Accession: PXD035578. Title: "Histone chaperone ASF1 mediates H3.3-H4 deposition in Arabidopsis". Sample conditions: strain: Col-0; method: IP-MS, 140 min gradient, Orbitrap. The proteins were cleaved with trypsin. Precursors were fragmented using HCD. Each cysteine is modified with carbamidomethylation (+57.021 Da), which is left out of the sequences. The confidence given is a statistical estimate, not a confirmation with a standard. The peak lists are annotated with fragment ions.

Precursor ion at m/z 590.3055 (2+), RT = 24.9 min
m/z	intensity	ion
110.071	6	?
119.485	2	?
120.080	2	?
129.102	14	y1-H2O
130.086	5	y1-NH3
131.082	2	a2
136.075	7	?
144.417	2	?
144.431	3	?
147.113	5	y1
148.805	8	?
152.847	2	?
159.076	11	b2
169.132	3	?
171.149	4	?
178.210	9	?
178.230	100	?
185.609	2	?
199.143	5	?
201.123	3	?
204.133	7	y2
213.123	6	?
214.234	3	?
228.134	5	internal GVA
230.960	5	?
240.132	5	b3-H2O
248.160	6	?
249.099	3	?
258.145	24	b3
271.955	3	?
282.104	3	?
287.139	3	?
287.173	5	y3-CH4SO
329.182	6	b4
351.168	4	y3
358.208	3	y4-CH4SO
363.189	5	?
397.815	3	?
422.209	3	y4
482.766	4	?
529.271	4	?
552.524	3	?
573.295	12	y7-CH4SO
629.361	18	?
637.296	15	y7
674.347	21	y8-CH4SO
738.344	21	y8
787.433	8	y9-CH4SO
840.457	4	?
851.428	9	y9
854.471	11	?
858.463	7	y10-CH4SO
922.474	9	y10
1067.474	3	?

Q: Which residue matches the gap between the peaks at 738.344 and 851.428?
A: The step is 113.084; leucine or isoleucine (L/I) has residue mass 113.084 and matches it.

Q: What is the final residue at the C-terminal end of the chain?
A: K = lysine.

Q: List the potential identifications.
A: TGVALTGSAAM(ox)GK (99%)

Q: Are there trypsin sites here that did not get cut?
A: The peptide contains none.

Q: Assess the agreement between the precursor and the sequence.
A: Calculated m/z 590.3055 implies an error of -0.1 ppm.

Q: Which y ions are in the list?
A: y1, y2, y3, y4, y7, y8, y9 and y10.

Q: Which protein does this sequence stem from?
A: Alpha-crystallin domain-containing protein 22.3 (ACD22.3, Q84K79), residues 82 to 94.